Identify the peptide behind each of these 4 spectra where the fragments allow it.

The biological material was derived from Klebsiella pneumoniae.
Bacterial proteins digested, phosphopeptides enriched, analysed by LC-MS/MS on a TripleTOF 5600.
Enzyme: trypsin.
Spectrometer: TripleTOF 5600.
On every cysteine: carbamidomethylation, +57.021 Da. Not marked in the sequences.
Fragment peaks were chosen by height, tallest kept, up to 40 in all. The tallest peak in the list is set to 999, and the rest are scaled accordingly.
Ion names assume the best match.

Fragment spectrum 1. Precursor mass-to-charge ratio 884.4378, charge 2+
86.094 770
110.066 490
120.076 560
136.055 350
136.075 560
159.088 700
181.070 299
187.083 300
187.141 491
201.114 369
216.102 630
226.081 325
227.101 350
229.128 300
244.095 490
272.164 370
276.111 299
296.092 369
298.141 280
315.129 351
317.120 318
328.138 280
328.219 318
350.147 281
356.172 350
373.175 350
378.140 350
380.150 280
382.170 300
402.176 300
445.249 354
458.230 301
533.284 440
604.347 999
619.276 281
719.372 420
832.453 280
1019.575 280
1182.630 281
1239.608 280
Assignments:
y(6) 604.347
y(7) 719.372
y(8) 832.453
b(3) 216.102
b(4) 402.176
y(4)-NH3 445.249
immonium L/I 86.094
immonium Y 136.075
Ranking:
1. ASGWQGYWIDAASSLR (0.90)
Bond coverage: 5 of 15 | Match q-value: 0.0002 | Measured neutral mass: 1766.861 Da

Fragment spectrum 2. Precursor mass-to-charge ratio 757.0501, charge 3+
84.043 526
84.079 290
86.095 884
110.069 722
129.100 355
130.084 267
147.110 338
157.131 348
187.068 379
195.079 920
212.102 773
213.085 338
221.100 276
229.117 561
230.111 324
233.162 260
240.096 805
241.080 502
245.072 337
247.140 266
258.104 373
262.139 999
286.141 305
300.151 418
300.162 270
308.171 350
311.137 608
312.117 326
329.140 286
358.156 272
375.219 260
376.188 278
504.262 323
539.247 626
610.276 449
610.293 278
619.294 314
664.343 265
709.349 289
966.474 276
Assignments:
y(1) 147.110
y(2) 262.139
y(3) 375.219
y(4) 504.262
y(5) 619.294
b(2) 258.104
b(3) 329.140
y(1)-H2O 129.100
y(1)-NH3 130.084
b(2)-H2O 240.096
b(2)-NH3 241.080
b(3)-H2O 311.137
b(3)-NH3 312.117
b(5)-H2O 539.247
b(6)-H2O 610.276
b(7)-H2O 709.349
a(2) 230.111
DA internal 187.068
ID internal 229.117
DE internal 245.072
VF internal 247.140
AID internal 300.151
IDE internal 358.156
immonium E-H2O 84.043
immonium K-NH3 84.079
immonium L/I 86.095
immonium H 110.069
Ranking:
1. QEAIDAVEQHGIVFIDEIDK (0.90)
Bond coverage: 7 of 19 | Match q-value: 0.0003 | Measured neutral mass: 2268.128 Da

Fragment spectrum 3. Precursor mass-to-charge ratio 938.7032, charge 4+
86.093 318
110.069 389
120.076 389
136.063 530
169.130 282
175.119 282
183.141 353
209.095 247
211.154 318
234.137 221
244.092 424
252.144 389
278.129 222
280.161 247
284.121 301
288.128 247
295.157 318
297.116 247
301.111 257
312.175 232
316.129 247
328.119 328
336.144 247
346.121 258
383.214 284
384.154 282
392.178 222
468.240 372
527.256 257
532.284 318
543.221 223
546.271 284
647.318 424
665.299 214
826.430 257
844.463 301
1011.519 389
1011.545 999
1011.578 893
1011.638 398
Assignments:
y(1) 175.119
y(2) 312.175
y(3) 383.214
y(4) 546.271
y(5) 647.318
y(9) 1011.545
b(3) 284.121
y(7)-NH3 826.430
AGD internal 244.092
GDQ internal 301.111
M(ox)PA internal 316.129
ETD internal 346.121
PLEQ internal 468.240
immonium L/I 86.093
immonium H 110.069
Ranking:
1. ADPLEQGAGDQGLMFGYATNETDVLM(ox)PAPVTYAHR (0.40)
2. ADPLEQGAGDQGLM(ox)FGYATNETDVLMPAPVTYAHR (0.20)
Measured neutral mass: 3750.784 Da

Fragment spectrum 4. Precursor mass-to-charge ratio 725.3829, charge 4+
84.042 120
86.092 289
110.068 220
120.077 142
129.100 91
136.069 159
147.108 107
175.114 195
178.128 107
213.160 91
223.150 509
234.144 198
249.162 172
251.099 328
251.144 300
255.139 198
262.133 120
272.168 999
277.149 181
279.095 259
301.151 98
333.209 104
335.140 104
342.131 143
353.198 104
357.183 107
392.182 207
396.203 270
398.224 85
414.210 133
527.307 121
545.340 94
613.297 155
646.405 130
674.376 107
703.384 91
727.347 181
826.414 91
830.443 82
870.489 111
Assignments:
y(2) 272.168
y(5) 613.297
y(6) 727.347
y(7) 826.414
b(2) 279.095
b(3) 392.182
a(2) 251.099
PED internal 342.131
Ranking:
1. DYLVVATTRPETLLGDTGVAVNPEDPR (0.60)
Measured neutral mass: 2897.502 Da